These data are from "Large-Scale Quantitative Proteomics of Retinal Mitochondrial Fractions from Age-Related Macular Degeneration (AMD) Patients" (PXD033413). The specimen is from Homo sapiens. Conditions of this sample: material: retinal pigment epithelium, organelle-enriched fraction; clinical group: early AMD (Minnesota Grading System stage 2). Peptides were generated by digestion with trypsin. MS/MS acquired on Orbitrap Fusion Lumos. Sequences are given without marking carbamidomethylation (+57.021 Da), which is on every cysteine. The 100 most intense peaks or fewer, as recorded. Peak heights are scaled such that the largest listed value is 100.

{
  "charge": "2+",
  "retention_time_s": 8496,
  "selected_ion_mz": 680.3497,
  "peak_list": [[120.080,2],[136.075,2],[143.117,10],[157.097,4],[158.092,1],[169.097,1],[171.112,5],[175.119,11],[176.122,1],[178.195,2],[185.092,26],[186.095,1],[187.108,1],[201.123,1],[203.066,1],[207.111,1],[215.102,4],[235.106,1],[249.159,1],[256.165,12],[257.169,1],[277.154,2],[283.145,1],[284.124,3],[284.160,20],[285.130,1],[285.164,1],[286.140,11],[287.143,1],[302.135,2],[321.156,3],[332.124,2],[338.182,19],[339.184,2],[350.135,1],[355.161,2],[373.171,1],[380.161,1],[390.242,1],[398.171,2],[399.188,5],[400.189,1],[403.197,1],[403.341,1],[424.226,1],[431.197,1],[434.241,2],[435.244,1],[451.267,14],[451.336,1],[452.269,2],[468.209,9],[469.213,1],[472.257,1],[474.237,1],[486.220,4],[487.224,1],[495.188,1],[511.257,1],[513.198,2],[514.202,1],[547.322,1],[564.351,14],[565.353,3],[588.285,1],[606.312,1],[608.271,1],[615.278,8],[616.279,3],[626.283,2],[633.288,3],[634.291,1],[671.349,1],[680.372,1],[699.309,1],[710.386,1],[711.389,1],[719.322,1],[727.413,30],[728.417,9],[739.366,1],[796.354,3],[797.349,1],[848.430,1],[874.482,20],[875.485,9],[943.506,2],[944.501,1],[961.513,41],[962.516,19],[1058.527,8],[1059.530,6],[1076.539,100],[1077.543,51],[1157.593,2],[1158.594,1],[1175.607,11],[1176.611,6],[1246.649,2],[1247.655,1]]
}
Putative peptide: [Acetyl]-AAVDSFYLLYR 99%
Modified residues: acetylation on the N-terminus | Formula: C65H94N14O18 | Calculated monoisotopic mass: 1358.6871 Da | Precursor error: -1.6 ppm | Explained intensity: 96% | From protein: Inactive hydroxysteroid dehydrogenase-like protein 1 (HSDL1, Q3SXM5) | Species: Homo sapiens | Neutral mass: 1358.685 Da | Order not fixed by the main ion series: none
Peak assignments:
1076.539,y8
1077.543,y8 isotope
961.513,y7
727.413,y5
185.092,b2
284.160,b3
874.482,y6
962.516,y7 isotope
338.182,y2
451.267,y3
564.351,y4
256.165,a3
175.119,y1
286.140,int AVD
1175.607,y9
143.117,int AV-CO
468.209,b5-H2O
728.417,y5 isotope
875.485,y6 isotope
615.278,b6-H2O
1058.527,y8-H2O
1176.611,y9 isotope
1059.530,y8-H2O isotope
399.188,b4
171.112,int AV
486.220,b5
215.102,int VD
157.097,a2
284.124,int VDS-H2O
321.156,y2-NH3
565.353,y4 isotope
633.288,b6
616.279,b6-H2O isotope
796.354,b7
302.135,int VDS
513.198,int DSFY
1246.649,y10
1157.593,y9-H2O
434.241,y3-NH3
120.080,immonium F
339.184,y2 isotope
136.075,immonium Y
332.124,int DSF-H2O
452.269,y3 isotope
398.171,int SFY
277.154,int YL
943.506,y7-H2O
469.213,b5-H2O isotope
350.135,int DSF
203.066,int DS
186.095,b2 isotope
285.164,b3 isotope
249.159,int YL-CO
187.108,int VD-CO
1158.594,y9-H2O isotope
547.322,y4-NH3
287.143,int AVD isotope
373.171,int AVDS
710.386,y5-NH3
424.226,int FYL
511.257,int SFYL
1247.655,y10 isotope
158.092,y1-NH3
207.111,int SF-CO
176.122,y1 isotope
944.501,y7-H2O isotope
400.189,b4 isotope
487.224,b5 isotope
671.349,precursor-H2O++
514.202,int DSFY isotope
285.130,int VDS-H2O isotope
634.291,b6 isotope
257.169,a3 isotope
472.257,y7-H2O++
380.161,int SFY-H2O
711.389,y5-NH3 isotope
235.106,int SF
435.244,y3-NH3 isotope